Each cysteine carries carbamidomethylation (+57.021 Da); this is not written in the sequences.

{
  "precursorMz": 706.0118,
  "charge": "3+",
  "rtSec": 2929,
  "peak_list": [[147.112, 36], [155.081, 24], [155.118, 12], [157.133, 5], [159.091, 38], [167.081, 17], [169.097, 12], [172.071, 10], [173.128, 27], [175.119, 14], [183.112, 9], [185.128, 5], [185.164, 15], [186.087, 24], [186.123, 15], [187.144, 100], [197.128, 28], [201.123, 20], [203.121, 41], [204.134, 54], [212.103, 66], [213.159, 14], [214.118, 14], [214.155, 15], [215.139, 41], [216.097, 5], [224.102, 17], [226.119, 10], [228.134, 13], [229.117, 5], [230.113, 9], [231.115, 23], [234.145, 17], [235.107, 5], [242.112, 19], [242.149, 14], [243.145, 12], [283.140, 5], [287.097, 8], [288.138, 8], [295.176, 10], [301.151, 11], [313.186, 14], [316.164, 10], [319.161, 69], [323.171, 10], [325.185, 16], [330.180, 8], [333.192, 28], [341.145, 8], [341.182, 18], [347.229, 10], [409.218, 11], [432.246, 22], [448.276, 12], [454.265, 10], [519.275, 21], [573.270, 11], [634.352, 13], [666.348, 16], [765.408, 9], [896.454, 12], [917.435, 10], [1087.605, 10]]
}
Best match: QLANYTQMGGGVMVFSLDGK - 99%
Mods: none
Monoisotopic mass: 2115.0129 Da
Share of listed intensity explained: 31%
Backbone bonds with an ion: 10 of 19
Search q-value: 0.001
Observed mass: 2115.014 Da
Order taken from the database: Q1-L2, N4-V12
Labelled peaks:
* 147.112 = y_1+
* 172.071 = internal-GGG
* 186.123 = y_2-H2O+
* 204.134 = y_2+
* 214.118 = internal-GGV
* 214.155 = a_2+
* 242.149 = b_2+
* 288.138 = internal-GVM
* 295.176 = b_3-H2O+
* 301.151 = y_3-H2O+
* 313.186 = b_3+
* 319.161 = y_3+
* 409.218 = b_4-H2O+
* 432.246 = y_4+
* 519.275 = y_5+
* 573.270 = b_5-NH3+
* 666.348 = y_6+
* 765.408 = y_7+
* 896.454 = y_8+

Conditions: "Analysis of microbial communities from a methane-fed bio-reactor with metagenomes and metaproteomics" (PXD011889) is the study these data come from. Sample details: organism: bioreactor microbial community (Methylocystis, Pseudoxanthomonas, Meiothermus); treatment: methane with selenate as electron acceptor. Digestion protease: trypsin. Spectra were acquired by HCD fragmentation; the instrument was Q Exactive Plus.